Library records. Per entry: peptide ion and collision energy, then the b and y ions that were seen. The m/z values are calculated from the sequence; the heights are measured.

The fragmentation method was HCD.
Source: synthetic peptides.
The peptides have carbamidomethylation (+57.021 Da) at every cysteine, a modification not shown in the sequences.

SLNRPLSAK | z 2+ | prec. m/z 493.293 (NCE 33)
147.113|999 [y1]
768.436|931 [b7]
785.463|900 [y7]
839.473|701 [b8]
218.150|455 [y2]
471.267|441 [b4]
681.404|398 [b6]
305.182|383 [y3]
201.123|307 [b2]
515.319|270 [y5]
449.777|238 [y8++]
568.320|160 [b5]
384.722|138 [b7++]
671.420|121 [y6]
393.235|121 [y7++]
284.664|63 [b5++]
341.206|62 [b6++]
898.547|45 [y8]
236.137|39 [b4++]
418.266|34 [y4]
315.166|30 [b3]
420.240|28 [b8++]
336.214|8 [y6++]

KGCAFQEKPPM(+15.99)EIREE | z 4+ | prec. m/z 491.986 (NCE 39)
417.191|999 [b4]
508.740|718 [y8++]
346.154|298 [b3]
546.288|291 [y4]
148.060|283 [y1]
460.213|251 [y7++]
675.331|245 [y5]
564.260|203 [b5]
433.204|194 [y3]
1016.472|189 [y8]
919.419|152 [y7]
523.758|96 [b9++]
186.124|89 [b2]
572.787|77 [y9++]
822.366|59 [y6]
692.318|50 [b6]
821.361|29 [b7]
173.581|23 [b3++]
411.687|17 [y6++]
338.169|14 [y5++]

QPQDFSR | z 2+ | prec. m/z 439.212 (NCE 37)
175.119|999 [y1]
409.219|456 [y3]
652.305|417 [y5]
524.246|319 [y4]
262.151|258 [y2]
226.119|114 [b2]

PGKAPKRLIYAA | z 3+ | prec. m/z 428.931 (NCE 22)
598.369|999 [b11++]
562.851|544 [b10++]
594.367|195 [y11++]
481.319|173 [b9++]
161.092|169 [y2]
354.214|39 [b4]
565.856|33 [y10++]
324.155|27 [y3]
283.176|27 [b3]
501.808|19 [y9++]
424.777|14 [b8++]
155.081|12 [b2]
368.235|10 [b7++]
706.425|8 [y6]
931.572|7 [y8]

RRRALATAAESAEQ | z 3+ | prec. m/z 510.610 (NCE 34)
147.076|999 [y1]
627.855|779 [b12++]
692.376|635 [b13++]
548.820|435 [b10++]
592.336|269 [b11++]
484.299|200 [b9++]
276.119|72 [y2]
448.780|68 [b8++]
313.210|19 [b2]
347.156|13 [y3]
469.311|10 [b3]
362.738|8 [b6++]
235.159|4 [b3++]
434.188|4 [y4]
327.220|2 [b5++]

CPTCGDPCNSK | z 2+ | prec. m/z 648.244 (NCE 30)
605.271|999 [y5]
691.217|330 [b6]
568.229|325 [y10++]
777.320|313 [y7]
937.350|302 [y8]
359.138|243 [b3]
1038.398|198 [y9]
258.091|177 [b2]
234.145|137 [y2]
348.188|115 [y3]
147.113|46 [y1]
508.218|38 [y4]
519.703|35 [y9++]
519.169|35 [b4]
948.301|33 [b8]
469.179|29 [y8++]

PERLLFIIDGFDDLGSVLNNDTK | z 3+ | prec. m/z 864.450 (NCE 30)
947.479|999 [y9]
869.524|539 [b7]
704.357|508 [y6]
756.440|401 [b6]
591.273|339 [y5]
890.458|308 [y8]
982.608|257 [b8]
1097.635|225 [b9]
609.372|216 [b5]
1175.590|194 [y11]
766.393|190 [b13++]
803.426|183 [y7]
1154.657|180 [b10]
477.230|156 [y4]
435.266|145 [b7++]
1290.617|141 [y12]
1060.563|140 [y10]
147.113|132 [y1]
549.321|125 [b9++]
248.160|122 [y2]
378.724|117 [b6++]
577.832|85 [b10++]
363.187|76 [y3]
822.935|76 [b14++]
708.880|76 [b12++]
1531.779|69 [b13]
227.103|46 [b2]
496.288|41 [b4]

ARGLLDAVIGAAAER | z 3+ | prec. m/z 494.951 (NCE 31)
574.294|999 [y6]
796.468|531 [b8]
697.399|493 [b7]
687.378|350 [y7]
517.273|170 [y5]
626.362|164 [b6]
446.236|149 [y4]
375.199|82 [y3]
349.203|76 [b7++]
344.193|57 [y7++]
175.119|57 [y1]
398.737|32 [b8++]
304.162|19 [y2]
483.790|16 [b10++]
786.447|15 [y8]
511.335|14 [b5]
313.685|13 [b6++]
909.552|13 [b9]
966.573|11 [b10]
398.251|11 [b4]
455.279|10 [b9++]
259.140|7 [y5++]
223.622|5 [y4++]
228.146|4 [b2]
287.651|4 [y6++]
1037.610|2 [b11]
256.171|2 [b5++]
857.484|1 [y9]

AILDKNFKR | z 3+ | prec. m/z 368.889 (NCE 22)
460.769|999 [y7++]
404.227|126 [y6++]
346.714|91 [y5++]
517.311|83 [y8++]
185.128|64 [b2]
564.325|41 [y4]
692.420|19 [y5]
175.119|17 [y1]
807.447|17 [y6]
450.282|12 [y3]
303.214|5 [y2]
298.213|3 [b3]
413.239|2 [b4]
282.666|2 [y4++]
225.645|1 [y3++]

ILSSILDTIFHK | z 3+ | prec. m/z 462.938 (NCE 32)
873.483|999 [y7]
760.399|820 [y6]
284.172|471 [y2]
645.372|444 [y5]
227.175|359 [b2]
431.240|344 [y3]
986.567|204 [y8]
147.113|193 [y1]
580.819|148 [y10++]

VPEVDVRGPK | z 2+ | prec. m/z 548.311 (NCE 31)
498.777|999 [y9++]
899.495|149 [y8]
770.452|109 [y7]
556.357|85 [y5]
671.383|78 [y6]
996.547|61 [y9]
326.171|60 [b3]
197.128|43 [b2]
450.251|37 [y8++]
540.266|23 [b5]
385.730|16 [y7++]
301.187|15 [y3]
457.288|13 [y4]
425.239|11 [b4]
147.113|4 [y1]
244.166|3 [y2]
795.436|3 [b7]

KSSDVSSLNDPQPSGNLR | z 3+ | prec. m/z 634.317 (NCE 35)
643.352|999 [y6]
1033.480|174 [b10]
322.180|155 [y6++]
868.464|141 [y8]
546.299|117 [y5]
517.262|88 [b5]
691.326|79 [b7]
804.410|72 [b8]
434.735|62 [y8++]
175.119|51 [y1]
771.411|47 [y7]
459.267|45 [y4]
604.294|41 [b6]
918.453|40 [b9]
418.193|33 [b4]
742.379|27 [y14++]
216.134|24 [b2]
1258.591|17 [b12]
303.166|12 [b3]
288.203|11 [y2]
565.770|10 [b11++]
983.490|9 [y9]
1130.532|8 [b11]
1097.533|8 [y10]
629.799|7 [b12++]
459.730|6 [b9++]

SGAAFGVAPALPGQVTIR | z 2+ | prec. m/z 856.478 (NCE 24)
1051.626|999 [y10]
1122.663|527 [y11]
770.452|326 [y7]
661.330|265 [b8]
590.293|214 [b7]
1278.753|188 [y13]
942.504|82 [b11]
434.203|74 [b5]
287.135|65 [b4]
1221.731|61 [y12]
491.225|58 [b6]
713.414|43 [y14++]
526.317|43 [y10++]
883.536|39 [y8]
1425.821|38 [y14]
561.835|29 [y11++]
216.098|27 [b3]
829.420|27 [b10]
954.573|24 [y9]
175.119|18 [y1]
389.251|16 [y3]
758.383|15 [b9]
488.319|14 [y4]
673.399|9 [y6]
784.451|7 [y16++]
288.203|5 [y2]
748.933|4 [y15++]

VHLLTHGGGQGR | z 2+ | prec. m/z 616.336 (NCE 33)
237.135|999 [b2]
350.219|746 [b3]
995.538|654 [y10]
882.454|643 [y9]
769.370|579 [y8]
566.802|436 [y11++]
668.322|373 [y7]
531.263|327 [y6]
498.273|287 [y10++]
463.303|150 [b4]
175.119|87 [y1]
441.731|79 [y9++]
385.189|77 [y8++]
334.665|65 [y7++]
564.350|63 [b5]
474.242|47 [y5]